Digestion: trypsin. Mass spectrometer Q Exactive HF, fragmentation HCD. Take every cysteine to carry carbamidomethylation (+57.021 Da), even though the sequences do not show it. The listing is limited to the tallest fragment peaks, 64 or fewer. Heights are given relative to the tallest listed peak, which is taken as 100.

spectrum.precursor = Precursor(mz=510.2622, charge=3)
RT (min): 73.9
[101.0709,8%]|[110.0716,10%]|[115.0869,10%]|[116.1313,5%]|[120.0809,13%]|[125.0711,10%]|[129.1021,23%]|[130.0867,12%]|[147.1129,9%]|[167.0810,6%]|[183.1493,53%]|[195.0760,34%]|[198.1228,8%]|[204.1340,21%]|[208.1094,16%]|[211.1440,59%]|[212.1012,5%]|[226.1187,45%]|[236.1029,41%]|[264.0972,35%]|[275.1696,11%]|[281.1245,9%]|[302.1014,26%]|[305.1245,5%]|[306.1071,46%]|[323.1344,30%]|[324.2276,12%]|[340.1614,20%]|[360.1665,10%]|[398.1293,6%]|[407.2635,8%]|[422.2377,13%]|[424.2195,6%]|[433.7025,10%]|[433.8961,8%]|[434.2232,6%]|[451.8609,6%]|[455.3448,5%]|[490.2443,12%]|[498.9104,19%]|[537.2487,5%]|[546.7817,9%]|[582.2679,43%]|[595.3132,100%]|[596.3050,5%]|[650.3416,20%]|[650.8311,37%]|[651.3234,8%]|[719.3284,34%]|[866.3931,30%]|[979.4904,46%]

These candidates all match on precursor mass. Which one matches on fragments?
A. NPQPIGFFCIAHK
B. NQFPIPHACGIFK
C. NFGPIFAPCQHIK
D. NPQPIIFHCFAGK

The peptide is NPQPIIFHCFAGK (D).

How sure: 0.99
Peak identities: [(101.07, "imm(Q)"), (110.07, "imm(H)"), (120.08, "imm(F)"), (129.10, "y1-H2O+"), (130.09, "y1-NH3+"), (147.11, "y1+"), (183.15, "internal PI-CO"), (195.08, "b2-NH3+"), (198.12, "internal PQ-CO"), (204.13, "y2+"), (211.14, "internal PI"), (212.10, "b2+"), (226.12, "internal PQ"), (275.17, "y3+"), (323.13, "b3-NH3+"), (324.23, "internal PII"), (340.16, "b3+"), (360.17, "y6++"), (422.24, "y4+"), (433.70, "y7++"), (490.24, "y8++"), (546.78, "y9++"), (582.27, "y5+"), (595.31, "y10++"), (650.83, "y11-NH3++"), (719.33, "y6+"), (866.39, "y7+"), (979.49, "y8+")]